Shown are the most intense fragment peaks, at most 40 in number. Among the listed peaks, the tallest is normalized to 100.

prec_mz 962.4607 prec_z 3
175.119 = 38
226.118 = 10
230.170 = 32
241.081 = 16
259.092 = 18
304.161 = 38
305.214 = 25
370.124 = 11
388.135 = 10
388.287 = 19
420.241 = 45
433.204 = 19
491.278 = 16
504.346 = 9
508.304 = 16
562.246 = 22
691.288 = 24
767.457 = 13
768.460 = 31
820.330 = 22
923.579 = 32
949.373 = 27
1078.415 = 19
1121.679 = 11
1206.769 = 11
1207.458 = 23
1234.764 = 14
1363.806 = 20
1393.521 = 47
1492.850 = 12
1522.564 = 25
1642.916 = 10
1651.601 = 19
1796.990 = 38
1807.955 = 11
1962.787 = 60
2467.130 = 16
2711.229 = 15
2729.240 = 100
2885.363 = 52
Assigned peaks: y1 +R at 175.119 | y2 +E at 304.161 | y3 +E at 433.204 | y4 +E at 562.246 | y5 +E at 691.288 | y6 +E at 820.330 | y7 +E at 949.373 | y8 +E at 1078.415 | y9 +E at 1207.458 | y11 +GE at 1393.521 | y12 +E at 1522.564 | y13 +E at 1651.601 | y16 +PTL at 1962.787 | b1 +(+304.21)-D at 420.241 | b2 +A at 491.278 | b3 +K(+304.21) at 923.579 | b5 +PT at 1121.679 | b6 +L at 1234.764 | b7 +E at 1363.806 | b8 +E at 1492.850 | b11 +GEE at 1807.955 | b18 at 2711.229 | a6 at 1206.769 | p at 2885.363 | internal EE-H2O at 241.081 | internal EE at 259.092 | internal EEE-H2O at 370.124 | internal EEE at 388.135 | internal AK(+304.21) at 504.346 | cleaved tag at 305.214
Call: (+304.21)-DAK(+304.21)PTLEEGEEEEEEEEER, secure
Theoretical neutral mass: 2884.3595 Da; Precursor mass error: +0.3 ppm; Backbone bonds with an ion: 16 of 18; Source protein: Ankyrin repeat domain-containing protein SOWAHC (Sowahc, Q8C0J6); Location: 475-493; Observed mass: 2884.360 Da

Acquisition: The sample was prepared from Mus musculus. The sample: material: chondrocytes; extract: total protein (unenriched); fraction: 09. Protease for the digest: trypsin. The data come from Orbitrap Fusion Lumos.